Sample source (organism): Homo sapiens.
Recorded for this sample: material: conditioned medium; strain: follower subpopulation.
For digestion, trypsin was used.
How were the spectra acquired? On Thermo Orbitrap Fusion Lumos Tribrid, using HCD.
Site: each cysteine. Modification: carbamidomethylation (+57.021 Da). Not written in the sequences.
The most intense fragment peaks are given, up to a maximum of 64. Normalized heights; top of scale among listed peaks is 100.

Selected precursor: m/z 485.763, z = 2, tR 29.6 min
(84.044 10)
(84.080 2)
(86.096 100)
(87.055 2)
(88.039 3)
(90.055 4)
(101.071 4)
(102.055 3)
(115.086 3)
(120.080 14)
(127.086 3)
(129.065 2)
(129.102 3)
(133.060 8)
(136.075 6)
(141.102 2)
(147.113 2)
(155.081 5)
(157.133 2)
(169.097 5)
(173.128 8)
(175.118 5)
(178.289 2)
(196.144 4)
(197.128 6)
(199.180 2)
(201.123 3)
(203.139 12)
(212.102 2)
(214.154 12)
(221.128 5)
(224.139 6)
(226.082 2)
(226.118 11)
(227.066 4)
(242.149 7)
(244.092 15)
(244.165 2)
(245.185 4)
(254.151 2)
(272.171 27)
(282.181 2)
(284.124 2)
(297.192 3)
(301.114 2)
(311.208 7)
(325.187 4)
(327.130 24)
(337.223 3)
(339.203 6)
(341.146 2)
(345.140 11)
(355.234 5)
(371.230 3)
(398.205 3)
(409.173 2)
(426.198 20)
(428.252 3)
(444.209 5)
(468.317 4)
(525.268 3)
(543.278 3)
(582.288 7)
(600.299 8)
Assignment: DQTVVGPALA (99%)
Chemical formula: C42H71N11O15; Calculated mass: 969.5131 Da; Intensity explained: 64%; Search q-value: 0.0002; Source protein: CCN family member 2 (CCN2, P29279); Stretches of unproven order: D1-Q2, P7-A8
Explained peaks: 84.044 -> imm Q-NH3, 86.096 -> imm L/I, 88.039 -> a1, 90.055 -> y1, 101.071 -> imm Q, 127.086 -> int(GP-CO), 141.102 -> int(PA-CO), 155.081 -> int(GP), 169.097 -> int(PA), 173.128 -> int(TV-CO), 201.123 -> int(TV), 203.139 -> y2, 226.082 -> b2-H2O, 226.118 -> int(GPA), 227.066 -> b2-NH3, 244.092 -> b2, 254.151 -> int(VGP), 282.181 -> int(PAL), 325.187 -> int(VGPA), 327.130 -> b3-H2O, 339.203 -> int(GPAL), 345.140 -> b3, 371.230 -> y4, 426.198 -> b4-H2O, 428.252 -> y5, 444.209 -> b4, 525.268 -> b5-H2O, 543.278 -> b5, 582.288 -> b6-H2O, 600.299 -> b6